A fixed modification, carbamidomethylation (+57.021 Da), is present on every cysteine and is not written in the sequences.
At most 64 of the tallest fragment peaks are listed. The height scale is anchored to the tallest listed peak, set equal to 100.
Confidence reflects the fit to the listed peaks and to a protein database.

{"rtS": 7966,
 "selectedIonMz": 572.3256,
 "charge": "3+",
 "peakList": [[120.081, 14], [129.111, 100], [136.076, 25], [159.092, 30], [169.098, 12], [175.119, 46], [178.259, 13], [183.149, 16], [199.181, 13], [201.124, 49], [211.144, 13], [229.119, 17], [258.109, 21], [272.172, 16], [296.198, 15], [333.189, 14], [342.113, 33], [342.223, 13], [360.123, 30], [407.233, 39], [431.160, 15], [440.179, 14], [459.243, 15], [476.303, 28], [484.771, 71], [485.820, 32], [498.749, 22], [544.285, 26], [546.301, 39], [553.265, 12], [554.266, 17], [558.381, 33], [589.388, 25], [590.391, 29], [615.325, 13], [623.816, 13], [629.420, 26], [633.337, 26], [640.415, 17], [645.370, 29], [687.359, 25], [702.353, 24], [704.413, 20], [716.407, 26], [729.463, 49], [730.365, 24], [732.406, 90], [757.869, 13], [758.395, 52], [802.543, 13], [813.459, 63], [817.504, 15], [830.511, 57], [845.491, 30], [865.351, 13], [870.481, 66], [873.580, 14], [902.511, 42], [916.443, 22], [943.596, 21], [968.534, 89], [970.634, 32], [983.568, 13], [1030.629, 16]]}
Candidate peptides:
1) RLDFTVIGPAVNVASR, firm
Mods: none
Chemical formula: C76H127N23O22
Error: +1.4 ppm
From protein: Adenylate cyclase protein (cyaG2, Q2K3W7)
Residues: 341-356
Measured neutral mass: 1713.955 Da
Peak identities:
732.406  b6
870.481  y9
813.459  y8
175.119  y1
902.511  b8
407.233  y8^2+
546.301  y5
845.491  b7
645.370  y6
633.337  b5
716.407  y7
704.413  a6
120.081  F immonium
333.189  y3
615.325  b5-H2O
983.568  y10

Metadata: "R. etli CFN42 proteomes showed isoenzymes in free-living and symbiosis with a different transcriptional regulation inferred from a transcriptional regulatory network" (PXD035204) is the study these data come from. The sample was prepared from Rhizobium etli CFN 42. Recorded for this sample: strain: CFN42; material: free-living cells; setting: free-living culture; time: 6 h growth; medium: minimal medium with ammonium chloride and succinate. The peptides result from digestion with trypsin. The mass spectrometer used was LTQ, with HCD as the fragmentation method.